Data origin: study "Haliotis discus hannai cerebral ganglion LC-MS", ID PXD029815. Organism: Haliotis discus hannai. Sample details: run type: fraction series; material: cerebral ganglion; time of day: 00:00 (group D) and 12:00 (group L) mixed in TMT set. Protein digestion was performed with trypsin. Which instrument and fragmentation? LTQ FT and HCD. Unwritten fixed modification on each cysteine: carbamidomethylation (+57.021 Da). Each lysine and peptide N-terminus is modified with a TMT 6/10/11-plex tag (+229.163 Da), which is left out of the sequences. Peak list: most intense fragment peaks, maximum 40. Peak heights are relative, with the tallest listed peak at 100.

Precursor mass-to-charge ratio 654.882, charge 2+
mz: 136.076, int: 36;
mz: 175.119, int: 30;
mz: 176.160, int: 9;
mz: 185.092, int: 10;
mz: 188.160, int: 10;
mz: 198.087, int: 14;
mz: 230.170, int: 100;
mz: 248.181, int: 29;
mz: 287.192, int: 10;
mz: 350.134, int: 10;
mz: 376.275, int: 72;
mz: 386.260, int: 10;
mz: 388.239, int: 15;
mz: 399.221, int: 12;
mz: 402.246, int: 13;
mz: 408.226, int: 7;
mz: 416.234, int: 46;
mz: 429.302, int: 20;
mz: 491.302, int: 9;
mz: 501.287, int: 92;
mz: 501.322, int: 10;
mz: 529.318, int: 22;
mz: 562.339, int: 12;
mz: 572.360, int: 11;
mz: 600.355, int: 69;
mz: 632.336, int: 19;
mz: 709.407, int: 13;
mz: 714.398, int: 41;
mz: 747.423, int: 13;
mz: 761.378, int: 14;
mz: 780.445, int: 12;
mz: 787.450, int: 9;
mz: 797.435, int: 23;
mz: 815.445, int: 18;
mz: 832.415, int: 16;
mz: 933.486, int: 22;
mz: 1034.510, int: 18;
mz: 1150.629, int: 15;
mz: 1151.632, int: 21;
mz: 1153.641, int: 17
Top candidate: GEIAFAN[Deamidated]K (0.99)
Mods: deamidation on N7 | Molecular formula: C54[13C]8H99N11[15N]2O17 | Explained intensity: 46% | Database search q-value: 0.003 | Protein: Hemocyanin type 1 (A0A7R6RYX0) | Position in protein: 143-150
Explained peaks:
mz: 136.076, int: 36 <unassigned>;
mz: 175.119, int: 30 <unassigned>;
mz: 176.160, int: 9 <unassigned>;
mz: 185.092, int: 10 <unassigned>;
mz: 188.160, int: 10 <unassigned>;
mz: 198.087, int: 14 <unassigned>;
mz: 230.170, int: 100 <intact tag>;
mz: 248.181, int: 29 <unassigned>;
mz: 287.192, int: 10 <b1>;
mz: 350.134, int: 10 <unassigned>;
mz: 376.275, int: 72 <y1>;
mz: 386.260, int: 10 <unassigned>;
mz: 388.239, int: 15 <a2>;
mz: 399.221, int: 12 <unassigned>;
mz: 402.246, int: 13 <unassigned>;
mz: 408.226, int: 7 <unassigned>;
mz: 416.234, int: 46 <b2>;
mz: 429.302, int: 20 <unassigned>;
mz: 491.302, int: 9 <y2>;
mz: 501.287, int: 92 <unassigned>;
mz: 501.322, int: 10 <a3>;
mz: 529.318, int: 22 <b3>;
mz: 562.339, int: 12 <y3>;
mz: 572.360, int: 11 <a4>;
mz: 600.355, int: 69 <b4>;
mz: 632.336, int: 19 <unassigned>;
mz: 709.407, int: 13 <y4>;
mz: 714.398, int: 41 <unassigned>;
mz: 747.423, int: 13 <b5>;
mz: 761.378, int: 14 <unassigned>;
mz: 780.445, int: 12 <y5>;
mz: 787.450, int: 9 <unassigned>;
mz: 797.435, int: 23 <unassigned>;
mz: 815.445, int: 18 <unassigned>;
mz: 832.415, int: 16 <unassigned>;
mz: 933.486, int: 22 <b7>;
mz: 1034.510, int: 18 <unassigned>;
mz: 1150.629, int: 15 <unassigned>;
mz: 1151.632, int: 21 <unassigned>;
mz: 1153.641, int: 17 <unassigned>